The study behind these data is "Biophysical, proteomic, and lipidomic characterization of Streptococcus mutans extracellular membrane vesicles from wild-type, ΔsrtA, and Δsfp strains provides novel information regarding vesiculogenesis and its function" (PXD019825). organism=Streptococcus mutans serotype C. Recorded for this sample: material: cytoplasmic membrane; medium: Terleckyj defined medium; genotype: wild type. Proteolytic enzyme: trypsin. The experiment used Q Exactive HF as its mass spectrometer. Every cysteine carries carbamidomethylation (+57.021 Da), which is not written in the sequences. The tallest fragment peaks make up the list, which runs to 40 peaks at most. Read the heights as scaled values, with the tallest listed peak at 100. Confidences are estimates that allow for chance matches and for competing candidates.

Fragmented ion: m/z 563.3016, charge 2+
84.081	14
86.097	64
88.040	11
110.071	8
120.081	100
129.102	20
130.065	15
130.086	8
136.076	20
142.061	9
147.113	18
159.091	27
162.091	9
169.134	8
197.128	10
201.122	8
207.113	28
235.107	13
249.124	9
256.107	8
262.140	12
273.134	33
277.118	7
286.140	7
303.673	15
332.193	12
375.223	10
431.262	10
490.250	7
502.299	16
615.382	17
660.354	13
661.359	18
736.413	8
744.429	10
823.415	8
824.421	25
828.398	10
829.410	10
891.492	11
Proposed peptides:
* FSFELAVNAK (high, 99%)
PTMs: none
Chemical formula: C53H80N12O15
Calculated monoisotopic mass: 1124.5866 Da
Explained intensity: 55%
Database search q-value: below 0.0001
Protein match: Polyketide cyclase (IGS65_005685, A0AAX1K058)
Species: Streptococcus mutans
Residues whose order the peaks leave open: F1-S2, N8-A9
Peak assignments:
120.081,imm F
86.097,imm L/I
207.113,a2
129.102,y1-18
147.113,y1
615.382,y6
502.299,y5
84.081,imm K-17
235.107,b2
332.193,y3
891.492,y8
431.262,y4
744.429,y7
249.124,int(FE-28)
130.086,y1-17
201.122,y2-17
277.118,int(FE)
Probably co-isolated: NWYGIDLDK, charge 2, m/z 562.27; its peaks: y2 262.140, y3 375.223, y4 490.250, y6 660.354, y7 823.415